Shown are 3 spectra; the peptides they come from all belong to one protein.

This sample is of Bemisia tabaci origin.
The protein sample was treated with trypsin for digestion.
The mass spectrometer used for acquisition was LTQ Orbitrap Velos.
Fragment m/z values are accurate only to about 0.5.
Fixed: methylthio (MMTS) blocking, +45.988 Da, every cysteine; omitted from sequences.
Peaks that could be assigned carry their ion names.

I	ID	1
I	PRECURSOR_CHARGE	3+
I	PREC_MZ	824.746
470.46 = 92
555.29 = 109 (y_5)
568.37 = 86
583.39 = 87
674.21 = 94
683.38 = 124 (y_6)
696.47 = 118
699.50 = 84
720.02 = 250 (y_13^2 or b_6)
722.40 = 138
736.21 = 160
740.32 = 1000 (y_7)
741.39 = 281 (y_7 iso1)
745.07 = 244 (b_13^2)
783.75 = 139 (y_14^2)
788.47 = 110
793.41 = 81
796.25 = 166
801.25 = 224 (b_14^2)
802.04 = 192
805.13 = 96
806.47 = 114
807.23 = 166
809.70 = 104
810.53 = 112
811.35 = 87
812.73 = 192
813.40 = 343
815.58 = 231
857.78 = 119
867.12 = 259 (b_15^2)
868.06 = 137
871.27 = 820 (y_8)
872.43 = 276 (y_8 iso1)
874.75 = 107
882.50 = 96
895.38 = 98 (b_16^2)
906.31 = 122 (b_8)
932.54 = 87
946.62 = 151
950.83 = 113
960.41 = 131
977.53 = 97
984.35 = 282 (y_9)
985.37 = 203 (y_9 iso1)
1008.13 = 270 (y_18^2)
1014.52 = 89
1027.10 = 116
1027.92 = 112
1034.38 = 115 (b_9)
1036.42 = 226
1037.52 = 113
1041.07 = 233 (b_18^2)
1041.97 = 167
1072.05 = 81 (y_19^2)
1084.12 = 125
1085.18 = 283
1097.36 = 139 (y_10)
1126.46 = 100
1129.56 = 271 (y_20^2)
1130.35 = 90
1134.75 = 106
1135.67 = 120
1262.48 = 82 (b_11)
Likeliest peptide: ITDQDFDAKPMILLMGQYSTGK, probability 99%

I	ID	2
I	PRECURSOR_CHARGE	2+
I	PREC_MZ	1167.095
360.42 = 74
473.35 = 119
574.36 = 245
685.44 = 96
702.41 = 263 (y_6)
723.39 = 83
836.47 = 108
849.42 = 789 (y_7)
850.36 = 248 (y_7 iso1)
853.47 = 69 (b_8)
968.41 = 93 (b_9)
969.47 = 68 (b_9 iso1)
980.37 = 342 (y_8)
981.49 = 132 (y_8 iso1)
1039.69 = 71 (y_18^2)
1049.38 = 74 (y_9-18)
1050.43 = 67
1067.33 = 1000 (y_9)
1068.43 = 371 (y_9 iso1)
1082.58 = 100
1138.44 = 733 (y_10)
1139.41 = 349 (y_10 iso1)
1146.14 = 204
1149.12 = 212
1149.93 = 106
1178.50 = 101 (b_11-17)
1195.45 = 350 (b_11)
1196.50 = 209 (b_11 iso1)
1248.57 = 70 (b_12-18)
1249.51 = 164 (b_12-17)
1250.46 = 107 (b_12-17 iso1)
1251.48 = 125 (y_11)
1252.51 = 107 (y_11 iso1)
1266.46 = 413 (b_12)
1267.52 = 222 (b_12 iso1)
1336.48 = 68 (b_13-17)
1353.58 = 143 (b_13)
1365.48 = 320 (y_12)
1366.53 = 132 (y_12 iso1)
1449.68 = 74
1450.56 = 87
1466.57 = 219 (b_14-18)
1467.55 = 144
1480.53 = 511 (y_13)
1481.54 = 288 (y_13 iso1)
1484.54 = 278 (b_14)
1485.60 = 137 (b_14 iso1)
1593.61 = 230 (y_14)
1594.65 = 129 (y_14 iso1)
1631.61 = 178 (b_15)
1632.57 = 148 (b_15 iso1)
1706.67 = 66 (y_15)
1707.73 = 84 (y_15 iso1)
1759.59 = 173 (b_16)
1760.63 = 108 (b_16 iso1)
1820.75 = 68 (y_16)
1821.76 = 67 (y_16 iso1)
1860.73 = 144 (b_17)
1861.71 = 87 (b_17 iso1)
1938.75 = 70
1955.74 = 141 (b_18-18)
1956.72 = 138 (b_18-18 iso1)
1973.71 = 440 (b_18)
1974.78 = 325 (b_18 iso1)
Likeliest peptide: AAIQENLIDNLASMFQTIQGR, probability 99%

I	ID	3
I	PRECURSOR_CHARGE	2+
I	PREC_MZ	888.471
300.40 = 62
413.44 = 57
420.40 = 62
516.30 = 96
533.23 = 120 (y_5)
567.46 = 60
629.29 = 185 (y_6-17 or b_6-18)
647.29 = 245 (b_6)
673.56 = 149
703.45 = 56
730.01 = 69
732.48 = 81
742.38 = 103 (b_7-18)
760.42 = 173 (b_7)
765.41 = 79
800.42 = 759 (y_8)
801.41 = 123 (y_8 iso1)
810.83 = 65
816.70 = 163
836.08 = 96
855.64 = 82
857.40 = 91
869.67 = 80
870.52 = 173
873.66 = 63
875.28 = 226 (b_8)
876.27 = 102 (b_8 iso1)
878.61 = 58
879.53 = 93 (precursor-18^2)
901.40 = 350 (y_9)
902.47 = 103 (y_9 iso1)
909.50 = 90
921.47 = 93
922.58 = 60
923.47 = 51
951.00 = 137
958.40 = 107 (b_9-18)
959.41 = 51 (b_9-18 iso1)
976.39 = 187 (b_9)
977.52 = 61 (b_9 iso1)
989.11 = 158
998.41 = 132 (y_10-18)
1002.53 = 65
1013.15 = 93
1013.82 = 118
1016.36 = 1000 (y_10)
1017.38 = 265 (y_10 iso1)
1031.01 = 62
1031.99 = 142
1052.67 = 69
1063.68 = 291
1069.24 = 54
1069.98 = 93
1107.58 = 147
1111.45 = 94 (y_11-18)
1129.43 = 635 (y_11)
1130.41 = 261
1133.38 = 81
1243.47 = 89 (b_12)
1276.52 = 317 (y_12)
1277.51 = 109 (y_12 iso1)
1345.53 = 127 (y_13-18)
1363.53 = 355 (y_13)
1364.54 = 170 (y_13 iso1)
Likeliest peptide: LGEISFIDTPGILSGEK, probability 99%

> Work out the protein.
EH domain-containing protein 1 (BEMITA_LOCUS9251, A0A9P0F625).

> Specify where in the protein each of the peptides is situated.
ITDQDFDAKPMILLMGQYSTGK (68-89), LGEISFIDTPGILSGEK (164-180), AAIQENLIDNLASMFQTIQGR (346-366).

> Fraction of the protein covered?
Coverage by residue: 60 of 555 (11%).